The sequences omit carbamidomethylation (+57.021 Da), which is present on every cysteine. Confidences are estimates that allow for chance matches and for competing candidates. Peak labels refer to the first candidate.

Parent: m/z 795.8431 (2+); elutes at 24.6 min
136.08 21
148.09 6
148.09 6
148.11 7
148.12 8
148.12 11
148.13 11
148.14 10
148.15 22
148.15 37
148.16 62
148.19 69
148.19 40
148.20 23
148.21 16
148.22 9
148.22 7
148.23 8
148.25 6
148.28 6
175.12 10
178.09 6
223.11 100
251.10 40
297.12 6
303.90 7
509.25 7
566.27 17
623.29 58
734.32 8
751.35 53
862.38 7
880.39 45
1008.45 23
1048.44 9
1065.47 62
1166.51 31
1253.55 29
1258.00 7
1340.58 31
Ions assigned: y1 at 175.12, y4 at 509.25, y5 at 566.27, y6 at 623.29, y7 at 751.35, y8 at 880.39, y9 at 1008.45, y10 at 1065.47, y11 at 1166.51, y12 at 1253.55, y13 at 1340.58, b2 at 251.10, y7-NH3 at 734.32, y8-H2O at 862.38, y10-NH3 at 1048.44, a2 at 223.11, immonium Y at 136.08
Sequence: SYSSTGQEQGGGYNR 99%
Modifications: none
Chemical formula: C64H95N21O27
Monoisotopic mass: 1589.6706 Da
Error: +0.6 ppm
Stretches of unproven order: S1-Y2, G12-N14

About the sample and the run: Digestion was done with trypsin. Instrument = Orbitrap Fusion.